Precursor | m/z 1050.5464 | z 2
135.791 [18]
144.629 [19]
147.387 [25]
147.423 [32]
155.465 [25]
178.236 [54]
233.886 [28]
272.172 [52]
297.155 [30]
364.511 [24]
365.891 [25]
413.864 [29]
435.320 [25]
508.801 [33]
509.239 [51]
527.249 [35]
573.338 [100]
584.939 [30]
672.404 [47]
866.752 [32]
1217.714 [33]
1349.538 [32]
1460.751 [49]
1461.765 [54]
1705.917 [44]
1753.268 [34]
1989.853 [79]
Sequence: [-17.0265]-QLTNSLDETTTQIVTSIPR (confidence 0.90)
Elemental formula: C89H150N24O34 | Share of listed intensity explained: 37% | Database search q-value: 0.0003 | Source protein: Conserved oligomeric Golgi complex subunit 7 (LOC113492313, A0A7E5VBA7) | Location: 46-64
Fragment matches:
272.172,y_2
509.239,b_5-H2O
527.249,b_5
573.338,y_5
672.404,y_6
1460.751,y_13
1461.765,y_13 isotope

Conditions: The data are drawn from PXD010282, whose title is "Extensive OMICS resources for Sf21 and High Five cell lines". The study covers Spodoptera frugiperda and Trichoplusia ni. Recorded for this sample: strain: High Five; material: cells; extract: tryptic peptides, high pH reversed-phase prefractionated; method: MaxQuant Andromeda peak list, HCD FTMS. Digestion of the proteins employed trypsin. Note that fragments of known charge are reported as if singly charged.